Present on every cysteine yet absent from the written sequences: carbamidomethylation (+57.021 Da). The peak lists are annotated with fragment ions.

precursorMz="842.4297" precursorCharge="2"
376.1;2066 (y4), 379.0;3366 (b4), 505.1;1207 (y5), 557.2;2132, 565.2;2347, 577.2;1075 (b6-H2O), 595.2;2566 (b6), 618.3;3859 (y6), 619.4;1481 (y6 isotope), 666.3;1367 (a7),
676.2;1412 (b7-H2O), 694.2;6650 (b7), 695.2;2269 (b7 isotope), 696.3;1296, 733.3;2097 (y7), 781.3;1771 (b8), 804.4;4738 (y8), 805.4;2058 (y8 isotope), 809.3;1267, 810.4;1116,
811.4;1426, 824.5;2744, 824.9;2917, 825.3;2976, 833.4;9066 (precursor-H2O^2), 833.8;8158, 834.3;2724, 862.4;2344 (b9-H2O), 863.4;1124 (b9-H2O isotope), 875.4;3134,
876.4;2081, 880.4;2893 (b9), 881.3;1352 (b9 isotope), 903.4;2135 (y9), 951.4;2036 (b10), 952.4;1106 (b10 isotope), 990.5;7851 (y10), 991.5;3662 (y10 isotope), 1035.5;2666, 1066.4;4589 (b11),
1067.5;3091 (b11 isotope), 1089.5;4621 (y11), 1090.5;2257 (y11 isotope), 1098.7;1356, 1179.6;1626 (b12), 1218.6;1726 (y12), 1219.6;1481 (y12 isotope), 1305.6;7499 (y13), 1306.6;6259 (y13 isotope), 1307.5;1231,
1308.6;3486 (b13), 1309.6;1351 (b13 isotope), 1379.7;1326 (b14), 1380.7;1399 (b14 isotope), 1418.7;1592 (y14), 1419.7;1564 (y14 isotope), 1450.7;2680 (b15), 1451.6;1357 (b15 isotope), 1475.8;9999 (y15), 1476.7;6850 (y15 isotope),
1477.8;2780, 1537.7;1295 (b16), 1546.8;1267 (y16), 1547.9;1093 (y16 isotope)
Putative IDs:
1. HAGLSEVSVADIEAASK | high
Mods: none
Formula: C71H118N20O27
Error: -1.6 ppm
Share of listed intensity explained: 77%
Backbone bonds with an ion: 16 of 16

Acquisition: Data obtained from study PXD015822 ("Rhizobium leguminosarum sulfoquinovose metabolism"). Material from Rhizobium cf. leguminosarum was analysed. Experimental condition: material: whole cell lysate; treatment: sulfoquinovose. The peptides come from proteins digested with trypsin. Fragmentation by CID; spectra measured on LTQ Orbitrap Elite. Expect fragment mass errors of up to 0.5 m/z.